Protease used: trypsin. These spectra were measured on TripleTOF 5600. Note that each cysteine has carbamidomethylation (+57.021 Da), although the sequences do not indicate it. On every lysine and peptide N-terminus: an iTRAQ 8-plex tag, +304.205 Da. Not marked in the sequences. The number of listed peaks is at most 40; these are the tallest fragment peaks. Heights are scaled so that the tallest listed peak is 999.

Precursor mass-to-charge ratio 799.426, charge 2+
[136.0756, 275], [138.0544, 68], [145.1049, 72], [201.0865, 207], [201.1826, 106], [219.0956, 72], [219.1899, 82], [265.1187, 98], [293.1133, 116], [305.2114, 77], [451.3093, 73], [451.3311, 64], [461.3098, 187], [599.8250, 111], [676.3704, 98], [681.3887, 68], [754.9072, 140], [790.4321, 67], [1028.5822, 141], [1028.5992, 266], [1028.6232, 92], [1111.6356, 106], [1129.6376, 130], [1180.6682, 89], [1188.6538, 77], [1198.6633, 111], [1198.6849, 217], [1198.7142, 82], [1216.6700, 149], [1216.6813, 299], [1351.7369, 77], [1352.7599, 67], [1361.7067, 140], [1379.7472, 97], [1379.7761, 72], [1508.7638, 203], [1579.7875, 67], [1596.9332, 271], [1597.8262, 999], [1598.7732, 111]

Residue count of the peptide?
A total of 11 residues.

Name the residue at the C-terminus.
Residue: alanine (A).

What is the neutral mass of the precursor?
1596.837 Da, found by subtracting 1.00728 from the m/z and multiplying the difference by 2.

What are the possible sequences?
{"RPLLEDTSYEA": 0.99}

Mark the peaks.
136.0756 immonium Y
201.0865 y2-H2O
219.0956 y2
305.2114 tag ion
461.3098 b1
599.8250 b8-H2O++
754.9072 b10++
790.4321 precursor-H2O++
1028.5992 b6
1111.6356 b7-H2O
1129.6376 b7
1198.6633 b8-H2O
1216.6813 b8
1351.7369 a9
1361.7067 b9-H2O
1379.7472 b9
1508.7638 b10
1597.8262 precursor

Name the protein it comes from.
Major facilitator superfamily (MFS) profile domain-containing protein (Ahy_Scaffold1g107447, A0A444WVW0), residues 488 to 498.

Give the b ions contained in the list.
b1, b6, b7, b8, b9 and b10.

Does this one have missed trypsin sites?
No missed cleavages.